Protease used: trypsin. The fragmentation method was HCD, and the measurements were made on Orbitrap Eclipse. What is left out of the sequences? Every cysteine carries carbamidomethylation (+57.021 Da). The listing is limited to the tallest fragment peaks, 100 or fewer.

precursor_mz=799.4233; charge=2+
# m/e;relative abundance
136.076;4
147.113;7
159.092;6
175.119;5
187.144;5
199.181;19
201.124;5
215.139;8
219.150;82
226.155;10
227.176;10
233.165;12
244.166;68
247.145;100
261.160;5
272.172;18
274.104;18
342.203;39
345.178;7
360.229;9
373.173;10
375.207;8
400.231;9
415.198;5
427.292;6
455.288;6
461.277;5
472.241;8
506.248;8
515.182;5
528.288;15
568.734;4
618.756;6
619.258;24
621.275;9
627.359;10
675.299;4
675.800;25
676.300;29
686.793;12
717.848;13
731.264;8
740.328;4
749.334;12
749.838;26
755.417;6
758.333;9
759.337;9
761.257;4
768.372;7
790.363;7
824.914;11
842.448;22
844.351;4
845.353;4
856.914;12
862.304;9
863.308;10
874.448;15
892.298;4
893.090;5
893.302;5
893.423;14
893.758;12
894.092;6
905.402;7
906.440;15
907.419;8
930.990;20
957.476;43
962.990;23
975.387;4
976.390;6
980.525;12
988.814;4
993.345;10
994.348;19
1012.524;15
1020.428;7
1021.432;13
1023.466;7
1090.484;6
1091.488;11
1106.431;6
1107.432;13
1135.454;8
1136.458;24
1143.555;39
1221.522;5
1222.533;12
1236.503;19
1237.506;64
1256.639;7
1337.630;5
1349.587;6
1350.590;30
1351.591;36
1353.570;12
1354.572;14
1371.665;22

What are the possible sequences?
LIDLWDSQVQQPR
Estimated probability: 99%

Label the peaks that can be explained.
y8 at 957.476, y9 at 1143.555, b3 at 342.203, y11 at 1371.665, y7 at 842.448, a2 at 199.181, y2 at 272.172, y4 at 528.288, y5 at 627.359, b2 at 227.176, y3 at 400.231, y10 at 1256.639, b4 at 455.288, a4 at 427.292, y6 at 755.417, imm(W) at 159.092, y1 at 175.119

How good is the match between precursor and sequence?
Theory gives m/z 799.4203; the error is then +3.8 ppm.